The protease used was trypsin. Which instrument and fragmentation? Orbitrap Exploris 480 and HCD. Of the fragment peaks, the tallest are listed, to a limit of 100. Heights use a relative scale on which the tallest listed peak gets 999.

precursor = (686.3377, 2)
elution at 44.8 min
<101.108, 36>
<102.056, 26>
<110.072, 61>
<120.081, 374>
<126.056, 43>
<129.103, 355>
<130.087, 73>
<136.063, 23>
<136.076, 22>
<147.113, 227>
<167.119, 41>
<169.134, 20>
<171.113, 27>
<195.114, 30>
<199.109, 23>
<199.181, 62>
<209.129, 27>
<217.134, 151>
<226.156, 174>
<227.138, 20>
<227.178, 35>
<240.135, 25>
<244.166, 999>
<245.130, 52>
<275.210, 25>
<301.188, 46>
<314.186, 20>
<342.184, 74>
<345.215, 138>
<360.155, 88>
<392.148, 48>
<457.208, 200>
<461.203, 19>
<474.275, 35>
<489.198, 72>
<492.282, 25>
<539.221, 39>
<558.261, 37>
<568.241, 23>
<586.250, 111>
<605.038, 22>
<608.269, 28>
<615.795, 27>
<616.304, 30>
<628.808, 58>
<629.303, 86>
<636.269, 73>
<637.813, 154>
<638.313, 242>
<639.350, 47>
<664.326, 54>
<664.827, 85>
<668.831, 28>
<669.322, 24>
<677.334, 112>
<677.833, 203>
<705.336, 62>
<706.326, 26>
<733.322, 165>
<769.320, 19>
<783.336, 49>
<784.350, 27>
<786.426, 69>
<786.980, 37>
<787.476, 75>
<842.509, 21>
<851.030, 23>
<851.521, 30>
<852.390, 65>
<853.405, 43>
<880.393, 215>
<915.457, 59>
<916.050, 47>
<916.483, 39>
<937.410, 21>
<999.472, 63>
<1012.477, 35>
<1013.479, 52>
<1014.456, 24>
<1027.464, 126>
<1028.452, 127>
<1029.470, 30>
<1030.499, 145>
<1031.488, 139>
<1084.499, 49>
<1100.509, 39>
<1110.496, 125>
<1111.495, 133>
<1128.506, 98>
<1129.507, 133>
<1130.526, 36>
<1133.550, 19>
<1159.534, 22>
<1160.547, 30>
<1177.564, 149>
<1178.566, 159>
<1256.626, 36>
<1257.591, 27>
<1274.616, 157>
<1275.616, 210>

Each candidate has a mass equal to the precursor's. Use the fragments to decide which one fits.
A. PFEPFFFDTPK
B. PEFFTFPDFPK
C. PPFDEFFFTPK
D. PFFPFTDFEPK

The answer is PPFDEFFFTPK, option C.

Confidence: confident, 99%
Fragment ions:
y1 +K	147.11
y2 +P	244.17
y3 +T	345.22
y4 +F	492.28
y5 +F	639.35
y6 +F	786.43
y7 +E	915.46
y8 +D	1030.50
y9 +F	1177.56
y10 +P	1274.62
y10(2+)	637.81
b2 +PP	195.11
b3 +F	342.18
b4 +D	457.21
b5 +E	586.25
b6 +F	733.32
b7 +F	880.39
b8 +F	1027.46
b9 +T	1128.51
y1-H2O	129.10
y1-NH3	130.09
y2-H2O	226.16
y2-NH3	227.14
y4-H2O	474.28
y8-H2O	1012.48
y8-NH3	1013.48
y9-H2O	1159.53
y9-NH3	1160.55
y10-NH3	1257.59
y10-H2O(2+)	628.81
y10-NH3(2+)	629.30
b5-H2O	568.24
b9-H2O	1110.50
a2	167.12
a3	314.19
a5	558.26
a9	1100.51
prec-H2O(2+)	677.33
prec-NH3(2+)	677.83
internal-TP-CO	171.11
internal-TP	199.11
internal-PF-CO	217.13
internal-PF	245.13
internal-PFD	360.16
internal-FDE	392.15
internal-PFDE	489.20
internal-PFDEF	636.27
internal-PFDEFF	783.34
imm K	101.11
imm E	102.06
imm F	120.08
b9-H2O isotope	1111.50
b9 isotope	1129.51
y9 isotope	1178.57
y10 isotope	1275.62